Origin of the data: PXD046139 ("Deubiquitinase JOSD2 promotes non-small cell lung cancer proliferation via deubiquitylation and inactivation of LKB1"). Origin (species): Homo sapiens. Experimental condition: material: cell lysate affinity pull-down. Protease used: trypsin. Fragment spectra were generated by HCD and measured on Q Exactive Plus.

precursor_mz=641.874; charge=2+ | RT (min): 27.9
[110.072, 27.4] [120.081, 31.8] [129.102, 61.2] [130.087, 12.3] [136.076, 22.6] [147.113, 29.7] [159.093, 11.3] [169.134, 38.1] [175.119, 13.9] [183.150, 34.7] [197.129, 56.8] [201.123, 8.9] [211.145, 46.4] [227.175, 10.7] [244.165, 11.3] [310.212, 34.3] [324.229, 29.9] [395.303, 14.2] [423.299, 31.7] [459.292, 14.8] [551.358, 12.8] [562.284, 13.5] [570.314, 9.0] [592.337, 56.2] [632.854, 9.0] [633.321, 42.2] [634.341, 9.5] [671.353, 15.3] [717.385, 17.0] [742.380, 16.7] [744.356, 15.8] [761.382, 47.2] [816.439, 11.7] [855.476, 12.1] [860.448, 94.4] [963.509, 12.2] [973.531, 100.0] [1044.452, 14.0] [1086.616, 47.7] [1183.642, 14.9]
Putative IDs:
#1 VPIIVQASQAEK: 99%
Explained intensity: 75% | Measured neutral mass: 1281.733 Da | Specificity: one end was not made by the enzyme
Fragment assignments: y1 at 147.11, y5 at 562.28, y6 at 633.32, y7 at 761.38, y8 at 860.45, y9 at 973.53, y10 at 1086.62, y11^2 at 592.34, b2 at 197.13, b3 at 310.21, b4 at 423.30, y1-18 at 129.10, y1-17 at 130.09, y7-17 at 744.36, a2 at 169.13, a4 at 395.30, int PI-28 at 183.15, int PI at 211.15, int II at 227.18, int PII at 324.23, int PIIVQ at 551.36